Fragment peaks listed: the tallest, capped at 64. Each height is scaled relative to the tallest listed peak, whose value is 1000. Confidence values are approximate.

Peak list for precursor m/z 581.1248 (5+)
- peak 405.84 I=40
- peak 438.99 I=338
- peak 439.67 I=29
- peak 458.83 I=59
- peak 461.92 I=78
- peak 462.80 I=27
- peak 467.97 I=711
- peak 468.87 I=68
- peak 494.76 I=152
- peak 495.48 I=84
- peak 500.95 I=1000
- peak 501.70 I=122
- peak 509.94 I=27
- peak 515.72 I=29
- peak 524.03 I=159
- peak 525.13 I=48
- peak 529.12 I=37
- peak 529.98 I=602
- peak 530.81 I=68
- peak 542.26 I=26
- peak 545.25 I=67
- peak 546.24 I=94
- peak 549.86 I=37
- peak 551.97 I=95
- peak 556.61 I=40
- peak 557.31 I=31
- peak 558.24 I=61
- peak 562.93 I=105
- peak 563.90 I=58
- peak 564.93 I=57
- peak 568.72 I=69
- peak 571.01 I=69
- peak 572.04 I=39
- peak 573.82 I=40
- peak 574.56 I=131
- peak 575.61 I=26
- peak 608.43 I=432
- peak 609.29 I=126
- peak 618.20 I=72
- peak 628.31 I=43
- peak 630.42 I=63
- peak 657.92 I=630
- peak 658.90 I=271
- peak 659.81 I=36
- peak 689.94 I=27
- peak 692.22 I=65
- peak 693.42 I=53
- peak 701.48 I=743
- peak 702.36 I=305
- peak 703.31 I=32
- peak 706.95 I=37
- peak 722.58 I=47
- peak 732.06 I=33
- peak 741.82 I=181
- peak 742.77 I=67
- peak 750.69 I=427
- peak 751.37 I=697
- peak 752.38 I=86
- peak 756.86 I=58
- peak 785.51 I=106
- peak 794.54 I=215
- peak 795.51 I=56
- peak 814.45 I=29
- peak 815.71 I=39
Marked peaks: 751.37 (y15(2+)); 794.54 (y16(2+)); 551.97 (b11(2+)); 608.43 (b12(2+)); 657.92 (b13(2+)); 701.48 (b14(2+)); 467.97 (b14(3+))
Candidate peptides:
- KEASPAPKPPVLVSPSGSPQPKPGPPQAR [fairly high]
Intensity explained: 36%; Cleavages seen: 4 of 28; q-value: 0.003; Order taken from the database: K1-V11, P15-R29

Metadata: The peptides come from proteins digested with trypsin. Fragmentation | CID. Low-resolution MS/MS; allow 0.5 m/z on fragment masses.